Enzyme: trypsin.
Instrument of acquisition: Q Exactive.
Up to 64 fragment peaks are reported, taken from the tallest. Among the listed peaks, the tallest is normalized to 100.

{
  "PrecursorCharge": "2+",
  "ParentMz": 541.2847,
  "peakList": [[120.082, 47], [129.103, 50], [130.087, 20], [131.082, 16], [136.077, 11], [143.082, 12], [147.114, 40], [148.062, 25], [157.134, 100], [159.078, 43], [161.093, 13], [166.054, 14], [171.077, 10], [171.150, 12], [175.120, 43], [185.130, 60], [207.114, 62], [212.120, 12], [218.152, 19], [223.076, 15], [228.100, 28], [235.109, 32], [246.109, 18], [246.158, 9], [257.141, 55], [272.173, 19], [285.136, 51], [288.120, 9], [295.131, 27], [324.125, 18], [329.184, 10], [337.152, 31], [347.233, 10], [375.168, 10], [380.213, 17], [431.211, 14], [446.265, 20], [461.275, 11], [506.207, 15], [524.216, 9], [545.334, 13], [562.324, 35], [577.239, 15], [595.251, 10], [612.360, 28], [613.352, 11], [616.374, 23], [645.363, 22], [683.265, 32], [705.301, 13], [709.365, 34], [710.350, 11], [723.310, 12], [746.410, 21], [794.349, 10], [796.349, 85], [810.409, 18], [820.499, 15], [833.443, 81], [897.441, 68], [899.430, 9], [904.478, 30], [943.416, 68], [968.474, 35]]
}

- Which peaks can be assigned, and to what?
  129.103 [y_1-H2O], 130.087 [y_1-NH3], 147.114 [y_1], 157.134 [a_2], 185.130 [b_2], 347.233 [y_3], 461.275 [y_4], 562.324 [y_5], 645.363 [y_6-CH4SO], 709.365 [y_6], 746.410 [y_7-CH4SO], 810.409 [y_7], 833.443 [y_8-CH4SO], 897.441 [y_8], 904.478 [y_9-CH4SO], 968.474 [y_9]

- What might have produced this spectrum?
  LASTM[Oxidation]TNSLK
Match probability: 0.99

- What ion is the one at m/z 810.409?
  At m/z 810.409: y_7, corresponding to the last 7 residues (TMTNSLK), charge 1+.

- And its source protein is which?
  Villin-3 (VLN3, O81645), residues 457 to 466 (not unique: other genes encoding it, 5).

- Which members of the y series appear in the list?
  y1, y3, y4, y5, y6, y7, y8 and y9.

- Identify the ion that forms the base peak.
  You are looking at a_2 at m/z 157.134, which corresponds to the first 2 residues (LA), charge 1+, minus CO.